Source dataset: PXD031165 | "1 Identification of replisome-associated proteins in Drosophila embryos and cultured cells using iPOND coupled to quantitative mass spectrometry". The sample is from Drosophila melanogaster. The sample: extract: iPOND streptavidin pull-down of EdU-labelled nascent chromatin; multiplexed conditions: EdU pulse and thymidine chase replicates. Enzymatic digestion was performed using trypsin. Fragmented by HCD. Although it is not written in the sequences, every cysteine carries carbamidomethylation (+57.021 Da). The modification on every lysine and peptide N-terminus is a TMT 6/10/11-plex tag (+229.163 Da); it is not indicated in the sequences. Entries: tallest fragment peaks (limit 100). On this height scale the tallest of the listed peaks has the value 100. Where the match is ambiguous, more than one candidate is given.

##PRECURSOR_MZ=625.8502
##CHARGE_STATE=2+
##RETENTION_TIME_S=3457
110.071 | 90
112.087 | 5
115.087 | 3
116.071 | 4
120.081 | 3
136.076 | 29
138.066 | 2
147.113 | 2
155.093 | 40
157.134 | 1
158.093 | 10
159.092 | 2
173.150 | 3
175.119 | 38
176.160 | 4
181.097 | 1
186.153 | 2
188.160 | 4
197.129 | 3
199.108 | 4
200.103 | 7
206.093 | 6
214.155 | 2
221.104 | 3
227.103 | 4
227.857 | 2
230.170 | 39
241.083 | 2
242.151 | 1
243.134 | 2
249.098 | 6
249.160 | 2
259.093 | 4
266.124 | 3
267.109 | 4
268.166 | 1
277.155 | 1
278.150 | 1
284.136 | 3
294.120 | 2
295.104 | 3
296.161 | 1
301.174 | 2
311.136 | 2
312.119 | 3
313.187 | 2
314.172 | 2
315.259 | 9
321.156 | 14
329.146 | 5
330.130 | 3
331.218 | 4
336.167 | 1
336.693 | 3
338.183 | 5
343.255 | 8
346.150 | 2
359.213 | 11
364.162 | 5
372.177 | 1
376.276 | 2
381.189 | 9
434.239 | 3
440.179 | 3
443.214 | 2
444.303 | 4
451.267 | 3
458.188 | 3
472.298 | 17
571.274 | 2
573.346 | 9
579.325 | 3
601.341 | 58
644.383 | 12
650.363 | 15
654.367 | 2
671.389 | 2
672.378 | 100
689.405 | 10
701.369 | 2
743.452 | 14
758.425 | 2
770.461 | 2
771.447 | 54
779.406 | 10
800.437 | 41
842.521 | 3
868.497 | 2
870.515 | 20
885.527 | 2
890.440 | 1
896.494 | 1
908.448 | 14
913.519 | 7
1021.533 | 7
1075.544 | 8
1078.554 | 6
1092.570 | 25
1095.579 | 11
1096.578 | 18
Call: IEEAQIYR
Confidence: secure, 99%
Theoretical neutral mass: 1249.6869 Da
Bonds covered: 7 of 7
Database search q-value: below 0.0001
Protein: Nitrilase and fragile histidine triad fusion protein NitFhit (NitFhit, O76464)
Residues: 446-453
What each peak is: 112.087 = Imm-R-NH3, 136.076 = Imm-Y, 158.093 = y1-NH3+, 175.119 = y1+, 200.103 = internal-AQ, 214.155 = internal-QI-CO, 230.170 = whole tag, 241.083 = internal-EE-H2O, 242.151 = internal-QI, 249.160 = internal-IY-CO, 259.093 = internal-EE, 277.155 = internal-IY, 311.136 = internal-EAQ-H2O, 312.119 = internal-EEA-H2O, 313.187 = internal-AQI, 315.259 = a1+, 321.156 = y2-NH3+, 329.146 = internal-EAQ, 330.130 = internal-EEA, 338.183 = y2+, 343.255 = b1+, 434.239 = y3-NH3+, 444.303 = a2+, 451.267 = y3+, 458.188 = internal-EEAQ, 472.298 = b2+, 573.346 = a3+, 579.325 = y4+, 601.341 = b3+, 644.383 = a4+, 650.363 = y5+, 654.367 = b4-H2O+, 672.378 = b4+, 779.406 = y6+, 800.437 = b5+, 885.527 = a6+, 890.440 = y7-H2O+, 896.494 = b6-NH3+, 908.448 = y7+, 913.519 = b6+